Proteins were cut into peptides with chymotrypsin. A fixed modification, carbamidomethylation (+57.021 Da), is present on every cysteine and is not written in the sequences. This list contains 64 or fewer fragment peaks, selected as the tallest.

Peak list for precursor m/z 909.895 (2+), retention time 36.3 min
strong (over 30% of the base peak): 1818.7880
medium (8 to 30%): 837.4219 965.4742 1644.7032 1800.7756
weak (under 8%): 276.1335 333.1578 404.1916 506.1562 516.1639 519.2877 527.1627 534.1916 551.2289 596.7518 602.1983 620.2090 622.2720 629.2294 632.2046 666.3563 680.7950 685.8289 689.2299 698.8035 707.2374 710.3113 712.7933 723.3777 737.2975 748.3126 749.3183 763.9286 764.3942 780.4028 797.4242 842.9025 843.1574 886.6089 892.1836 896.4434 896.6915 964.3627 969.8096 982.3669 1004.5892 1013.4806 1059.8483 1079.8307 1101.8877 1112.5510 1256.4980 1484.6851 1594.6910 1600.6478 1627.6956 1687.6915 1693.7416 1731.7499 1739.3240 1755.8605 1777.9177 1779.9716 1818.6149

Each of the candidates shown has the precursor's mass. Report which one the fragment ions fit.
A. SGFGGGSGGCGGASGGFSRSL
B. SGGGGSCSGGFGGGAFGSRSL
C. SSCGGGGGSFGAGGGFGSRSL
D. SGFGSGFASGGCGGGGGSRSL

SSCGGGGGSFGAGGGFGSRSL, listed as C. Match counts for b and y ions: 5 for A, 7 for B, 17 for C and 4 for D.

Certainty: 99%
Annotation: {"y5": 519.2877, "y6": 666.3563, "y7": 723.3777, "y8": 780.4028, "y9": 837.4219, "y11": 965.4742, "y12": 1112.5510, "y16(2+)": 685.8289, "y18": 1484.6851, "y19": 1644.7032, "y20": 1731.7499, "b6": 506.1562, "b8": 620.2090, "b9": 707.2374, "b12": 982.3669, "b19": 1600.6478, "b20": 1687.6915, "y19-NH3": 1627.6956, "b8-H2O": 602.1983, "b9-H2O": 689.2299, "b12-H2O": 964.3627, "p": 1818.7880, "internal FGA": 276.1335, "internal FGAG": 333.1578}